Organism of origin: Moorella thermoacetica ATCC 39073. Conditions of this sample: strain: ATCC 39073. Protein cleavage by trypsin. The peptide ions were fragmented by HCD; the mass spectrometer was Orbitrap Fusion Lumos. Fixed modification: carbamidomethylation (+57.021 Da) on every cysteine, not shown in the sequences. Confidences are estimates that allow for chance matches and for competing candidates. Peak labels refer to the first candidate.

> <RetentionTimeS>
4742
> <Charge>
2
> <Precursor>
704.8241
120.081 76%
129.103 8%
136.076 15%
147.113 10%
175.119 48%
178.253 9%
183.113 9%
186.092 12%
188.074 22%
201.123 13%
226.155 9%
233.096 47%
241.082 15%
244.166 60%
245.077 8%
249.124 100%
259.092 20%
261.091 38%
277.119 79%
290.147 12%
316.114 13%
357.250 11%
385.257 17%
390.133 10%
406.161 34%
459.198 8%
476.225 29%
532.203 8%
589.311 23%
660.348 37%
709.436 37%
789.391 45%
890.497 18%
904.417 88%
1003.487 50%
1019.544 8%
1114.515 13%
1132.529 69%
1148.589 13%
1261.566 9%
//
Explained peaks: 175.119 y1 +R, 290.147 y2 +D, 476.225 y3 +W, 589.311 y4 +L, 660.348 y5 +A, 789.391 y6 +E, 904.417 y7 +D, 1003.487 y8 +V, 1132.529 y9 +E, 1261.566 y10 +E, 277.119 b2 +FE, 406.161 b3 +E, 459.198 y3-17, 1114.515 y9-18, 249.124 a2, 241.082 internal-EE-18, 245.077 internal-DE, 259.092 internal-EE, 316.114 internal-DEA, 120.081 imm. F
Putative IDs: {"FEEVDEALWDR": "99%"}
Monoisotopic mass: 1407.6307 Da
Cleavages seen: 10 of 10
Protein: Short-chain dehydrogenase/reductase SDR (Moth_0426, Q2RLD2)
Protein's organism: Moorella thermoacetica
Neutral mass: 1407.634 Da
Order not shown by the fragments: none
Likely co-fragmented peptide: MEEEGTFDLLPK [z=2] - 147.113 y1, 244.166 y2, 261.091 b2, 357.250 y3, 390.133 b3, 890.497 y8, 1019.544 y9, 1148.589 y10